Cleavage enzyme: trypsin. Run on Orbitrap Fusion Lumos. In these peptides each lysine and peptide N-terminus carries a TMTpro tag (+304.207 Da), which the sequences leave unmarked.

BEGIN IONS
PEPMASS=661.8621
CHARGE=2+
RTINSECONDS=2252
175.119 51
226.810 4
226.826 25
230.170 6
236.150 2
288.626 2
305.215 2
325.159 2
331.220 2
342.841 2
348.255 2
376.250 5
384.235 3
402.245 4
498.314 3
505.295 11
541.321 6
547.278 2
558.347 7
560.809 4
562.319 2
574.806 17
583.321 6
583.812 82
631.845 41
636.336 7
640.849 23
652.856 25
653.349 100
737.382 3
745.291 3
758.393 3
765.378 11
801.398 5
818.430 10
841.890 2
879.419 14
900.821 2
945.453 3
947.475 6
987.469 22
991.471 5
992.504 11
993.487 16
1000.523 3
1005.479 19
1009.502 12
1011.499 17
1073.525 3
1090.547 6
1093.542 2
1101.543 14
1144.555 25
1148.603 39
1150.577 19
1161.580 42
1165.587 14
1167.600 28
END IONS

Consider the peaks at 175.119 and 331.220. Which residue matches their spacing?
The step is 156.101; arginine (R) has residue mass 156.101 and matches it.

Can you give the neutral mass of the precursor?
First m/z − 1.00728, then × 2: 1321.710 Da.

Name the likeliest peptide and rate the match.
AEMENLRR [0.99]

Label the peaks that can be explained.
prec-NH3(2+) = 653.349 | y1 = 175.119 | b7 = 1148.603 | prec-H2O(2+) = 652.856 | b7(2+) = 574.806 | b5 = 879.419 | b2 = 505.295 | b4 = 765.378 | b6 = 992.504 | y6 = 818.430 | y4 = 558.347 | b3 = 636.336 | y7 = 947.475 | y4-NH3 = 541.321 | b1 = 376.250 | y6-NH3 = 801.398 | NLR internal = 384.235 | a4 = 737.382 | y2 = 331.220 | intact tag = 305.215 | a1 = 348.255

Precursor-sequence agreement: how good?
Computed m/z 661.8621, giving 0.0 ppm error.

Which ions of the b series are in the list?
b1, b2, b3, b4, b5, b6 and b7.

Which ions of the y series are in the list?
y1, y2, y4, y6 and y7.